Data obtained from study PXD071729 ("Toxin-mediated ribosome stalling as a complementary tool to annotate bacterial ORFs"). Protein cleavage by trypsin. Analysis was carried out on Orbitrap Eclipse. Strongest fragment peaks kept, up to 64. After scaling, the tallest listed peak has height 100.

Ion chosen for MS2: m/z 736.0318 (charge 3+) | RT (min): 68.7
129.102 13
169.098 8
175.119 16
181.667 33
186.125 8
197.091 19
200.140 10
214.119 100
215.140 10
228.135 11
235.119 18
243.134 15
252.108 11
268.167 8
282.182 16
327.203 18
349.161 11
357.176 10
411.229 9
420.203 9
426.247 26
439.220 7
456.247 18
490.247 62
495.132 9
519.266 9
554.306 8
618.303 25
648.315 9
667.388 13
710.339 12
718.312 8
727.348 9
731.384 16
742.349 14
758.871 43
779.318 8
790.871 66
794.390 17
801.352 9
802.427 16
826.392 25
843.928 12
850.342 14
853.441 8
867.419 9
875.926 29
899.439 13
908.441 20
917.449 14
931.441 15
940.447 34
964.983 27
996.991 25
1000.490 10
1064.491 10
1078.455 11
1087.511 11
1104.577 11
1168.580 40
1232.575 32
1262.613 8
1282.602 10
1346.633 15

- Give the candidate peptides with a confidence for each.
  VNIEVAPHNPAM(+15.99)DALQPAM(+15.99)R, 99%

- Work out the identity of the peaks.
  169.098: int AP, 175.119: y1, 186.125: a2, 197.091: b2-NH3, 200.140: int NI-CO, 214.119: b2, 215.140: int IE-CO, 228.135: int NI, 235.119: int PH, 243.134: int IE, 252.108: int HN, 268.167: int VAP, 327.203: b3, 349.161: int PHN, 357.176: int NIE, 420.203: int APHN, 426.247: y4-CH4SO, 439.220: b4-NH3, 456.247: b4, 490.247: y4, 554.306: y5-CH4SO, 618.303: y5, 667.388: y6-CH4SO, 731.384: y6, 742.349: y13++, 758.871: y14-CH4SO++, 790.871: y14++, 794.390: y15-CH4SO++, 802.427: y7, 826.392: y15++, 843.928: y16-CH4SO++, 867.419: y16-NH3++, 875.926: y16++, 899.439: y8-H2O, 917.449: y8, 931.441: y17-H2O++, 940.447: y17++, 996.991: y18++, 1000.490: y9-CH4SO, 1064.491: y9, 1168.580: y11-CH4SO, 1232.575: y11, 1346.633: y12

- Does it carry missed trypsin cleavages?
  The peptide contains none.

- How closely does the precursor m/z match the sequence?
  m/z (calc) = 736.0296; error = +2.9 ppm.

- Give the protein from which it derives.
  Phenolphthiocerol/phthiocerol polyketide synthase subunit A (ppsA, P9WQE7), residues 815 to 834 (other genes whose proteins hold it: 2).